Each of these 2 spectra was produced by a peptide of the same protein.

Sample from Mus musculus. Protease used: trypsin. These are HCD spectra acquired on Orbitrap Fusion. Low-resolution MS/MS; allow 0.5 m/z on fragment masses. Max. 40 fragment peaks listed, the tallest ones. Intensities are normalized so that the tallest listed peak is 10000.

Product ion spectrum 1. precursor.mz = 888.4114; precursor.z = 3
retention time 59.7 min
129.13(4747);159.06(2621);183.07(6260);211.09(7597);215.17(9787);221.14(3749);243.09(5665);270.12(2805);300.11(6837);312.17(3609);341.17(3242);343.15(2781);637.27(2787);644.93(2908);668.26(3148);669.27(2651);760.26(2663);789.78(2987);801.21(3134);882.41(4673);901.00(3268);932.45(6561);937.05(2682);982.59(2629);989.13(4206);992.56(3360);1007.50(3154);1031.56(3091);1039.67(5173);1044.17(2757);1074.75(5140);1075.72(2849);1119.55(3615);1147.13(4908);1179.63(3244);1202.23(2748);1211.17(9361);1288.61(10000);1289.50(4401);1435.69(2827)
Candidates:
- LEGAGSATIAEVEM(+15.99)PFYEDKSGMSK	very strong, 99%
Marked peaks: 183.07 = y3++ +MSK | 637.27 = y6+ +KSG | 1044.17 = y9+ +YED | 1288.61 = y11+ +PF | 644.93 = y11++ | 1435.69 = y12+ +M(+15.99) | 932.45 = y16++ | 989.13 = y17++ +I | 1039.67 = y18++ +T | 1074.75 = y19++ +A | 1147.13 = y21++ +GS | 1211.17 = y23++ +GA | 243.09 = b2+ +LE | 300.11 = b3+ +G | 129.13 = y1-H2O+ | 1202.23 = y23-H2O++ | 982.59 = b11-H2O+ | 215.17 = a2+ | 343.15 = a4+ | 882.41 = precursor-H2O+++ | 1289.50 = y11+ iso1

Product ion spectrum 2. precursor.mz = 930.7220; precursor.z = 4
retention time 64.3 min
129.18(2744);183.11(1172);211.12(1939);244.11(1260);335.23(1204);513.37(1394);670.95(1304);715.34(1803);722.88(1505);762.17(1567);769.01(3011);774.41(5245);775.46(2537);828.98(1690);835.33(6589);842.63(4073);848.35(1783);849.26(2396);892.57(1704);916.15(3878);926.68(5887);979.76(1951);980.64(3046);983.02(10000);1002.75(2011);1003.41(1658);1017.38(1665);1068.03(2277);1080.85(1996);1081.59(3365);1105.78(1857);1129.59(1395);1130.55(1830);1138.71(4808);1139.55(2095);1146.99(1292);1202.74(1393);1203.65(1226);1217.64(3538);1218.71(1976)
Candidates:
- NERVSEGPRPFAPVFFQSDDKVSLQDPSALATSK	very strong, 99%
Marked peaks: 335.23 = y3+ +TSK | 774.41 = y8+ | 1017.38 = y10+ +QD | 1130.55 = y11+ +L | 1217.64 = y12+ +S | 1002.75 = y28+++ | 244.11 = b2+ +NE | 715.34 = b6+ | 513.37 = b9++ +GPR | 670.95 = b12++ +PFA | 769.01 = b14++ +PV | 842.63 = b15++ +F | 916.15 = b16++ +F | 1080.85 = b19++ +QSD | 1138.71 = b20++ +D | 835.33 = b22+++ +KV | 983.02 = b26+++ | 1068.03 = b29+++ +PSA | 1105.78 = b30+++ +L | 129.18 = y1-H2O+ | 722.88 = y14++ or y20-H2O+++ | 1129.59 = b20-H2O++ or b31+++ | 1202.74 = b21++ or y33+++ | 775.46 = y8+ iso1 | 1218.71 = y12+ iso1

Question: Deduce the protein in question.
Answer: Microtubule-associated protein 2 (Map2, P20357).